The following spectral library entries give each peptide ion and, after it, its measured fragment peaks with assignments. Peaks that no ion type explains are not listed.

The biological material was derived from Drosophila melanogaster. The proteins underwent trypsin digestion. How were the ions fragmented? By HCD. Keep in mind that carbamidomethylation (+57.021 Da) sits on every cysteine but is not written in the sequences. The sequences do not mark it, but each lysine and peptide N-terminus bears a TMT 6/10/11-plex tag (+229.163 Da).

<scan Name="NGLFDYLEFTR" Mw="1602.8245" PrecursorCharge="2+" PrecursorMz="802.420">
<masses>112.0873 120.0811 136.0758 158.0927 171.1129 175.1191 221.1287 230.1705 243.1340 249.1234 249.1600 251.1025 259.1403 263.1028 277.1549 279.0977 316.2181 344.2135 401.2344 423.2351 426.1663 486.3239 514.3197 661.3879 759.3879 776.4149 828.4271 911.4820 939.4772</masses>
<heights>9 63 84 21 9 59 12 68 10 16 18 10 29 15 17 13 11 20 29 23 9 18 29 16 15 100 32 9 29</heights>
<ion>"imm R-NH3" "imm F" "imm Y" "y1-NH3" "int(GL)" "y1" "int(FT-CO)" "tag ion" "int(LE)" "int(FT)" "int(YL-CO)" "int(DY-CO)" "y2-NH3" "int(FD)" "int(YL)" "int(DY)" "a1" "b1" "b2" "y3" "int(FDY)" "a3" "b3" "b4" "b5-NH3" "b5" "y6" "a6" "b6"</ion>
</scan>
Probability correct: 99%

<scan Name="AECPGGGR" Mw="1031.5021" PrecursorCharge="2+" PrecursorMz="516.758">
<masses>112.0873 158.0924 175.1191 212.1031 230.1705 269.1242 273.2118 301.2073 402.2546 426.2089 430.2492 443.2363 562.2853 590.2803 603.2672</masses>
<heights>20 61 66 26 100 33 22 42 20 49 73 34 22 77 23</heights>
<ion>"imm R-NH3" "y1-NH3" "y1" "int(PGG)" "tag ion" "int(PGGG)" "a1" "b1" "a2" "y5-NH3" "b2" "y5" "a3" "b3" "y6"</ion>
</scan>
Probability correct: 90%

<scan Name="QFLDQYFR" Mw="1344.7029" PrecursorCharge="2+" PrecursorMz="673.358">
<masses>120.0810 136.0758 175.1190 230.1703 244.0928 305.1606 330.2340 358.2288 477.3018 505.2972 613.3083 733.4081 861.4648</masses>
<heights>100 73 61 95 16 22 21 40 22 32 22 42 18</heights>
<ion>"imm F" "imm Y" "y1" "tag ion" "int(DQ)" "y2-NH3" "a1" "b1" "a2" "b2" "y4" "b4" "b5"</ion>
</scan>
Probability correct: 98%

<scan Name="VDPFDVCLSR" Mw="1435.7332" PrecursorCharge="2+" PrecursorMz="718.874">
<masses>120.0810 175.1190 230.1702 301.2432 360.1556 444.2659 518.2396 541.3177 634.3341 803.4131 902.4843 993.4815</masses>
<heights>19 32 100 14 45 55 16 12 33 37 14 31</heights>
<ion>"imm F" "y1" "tag ion" "a1" "int(DPF)" "b2" "y4-NH3" "b3" "y5" "b5" "b6" "y8"</ion>
</scan>
Probability correct: 99%

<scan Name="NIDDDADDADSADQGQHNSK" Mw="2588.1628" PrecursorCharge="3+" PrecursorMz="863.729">
<masses>110.0715 159.0768 187.0716 230.1704 231.0619 244.0931 252.1098 302.0989 344.2138 357.7091 376.2764 429.3031 457.2977 463.3089 505.7650 572.3249 577.3522 687.3514 714.4102 802.3795 873.4118 899.4890 988.4442 1103.4713 1289.5343</masses>
<heights>61 24 52 100 13 18 13 28 39 34 67 17 20 47 25 64 79 54 44 88 25 24 38 34 19</heights>
<ion>"imm H" "int(SA)" "int(DA)" "tag ion" "int(DD)" "int(DQ)" "int(HN)" "int(DDA)" "b1" "y4++" "y1" "a2" "b2" "y2" "y7-NH3++" "b3" "y3" "b4" "y4" "b5" "b6" "y6" "b7" "b8" "b10"</ion>
</scan>
Probability correct: 99%